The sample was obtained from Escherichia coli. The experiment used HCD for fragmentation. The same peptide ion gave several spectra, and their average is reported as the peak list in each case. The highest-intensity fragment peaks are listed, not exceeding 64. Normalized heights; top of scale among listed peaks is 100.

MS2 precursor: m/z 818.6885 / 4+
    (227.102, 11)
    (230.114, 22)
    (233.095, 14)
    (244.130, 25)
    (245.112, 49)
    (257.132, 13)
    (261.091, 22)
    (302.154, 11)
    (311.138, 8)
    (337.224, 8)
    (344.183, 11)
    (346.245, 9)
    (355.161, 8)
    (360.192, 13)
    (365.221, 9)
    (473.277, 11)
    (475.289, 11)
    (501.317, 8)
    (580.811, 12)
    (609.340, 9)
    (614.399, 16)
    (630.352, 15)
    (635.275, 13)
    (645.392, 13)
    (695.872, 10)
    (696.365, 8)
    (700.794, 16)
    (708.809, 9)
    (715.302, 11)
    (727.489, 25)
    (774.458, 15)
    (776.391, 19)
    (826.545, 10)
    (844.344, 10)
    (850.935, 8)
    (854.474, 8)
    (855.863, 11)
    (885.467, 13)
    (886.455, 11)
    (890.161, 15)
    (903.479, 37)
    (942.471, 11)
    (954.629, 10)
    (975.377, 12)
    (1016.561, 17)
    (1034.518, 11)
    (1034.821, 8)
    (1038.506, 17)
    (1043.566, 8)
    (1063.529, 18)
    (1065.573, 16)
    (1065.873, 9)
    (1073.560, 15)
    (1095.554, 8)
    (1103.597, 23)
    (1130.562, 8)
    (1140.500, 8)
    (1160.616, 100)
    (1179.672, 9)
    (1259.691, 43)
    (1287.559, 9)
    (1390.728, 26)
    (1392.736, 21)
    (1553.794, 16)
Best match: LIRDYDPSLPELAHDPDQIEQVLLNIVR
Match confidence: highly likely
Theoretical neutral mass: 3270.7248 Da
Bond coverage: 8 of 27
From protein: Sensory histidine kinase/phosphatase NtrB (glnL, P0AFB5)
Taxon: Escherichia coli
Peak annotations: [(501.317, "y4"), (614.399, "y5"), (727.489, "y6"), (826.545, "y7"), (954.629, "y8"), (776.391, "b6"), (1073.560, "b9"), (1038.506, "b18^2"), (886.455, "y15-NH3^2"), (942.471, "b8-H2O")]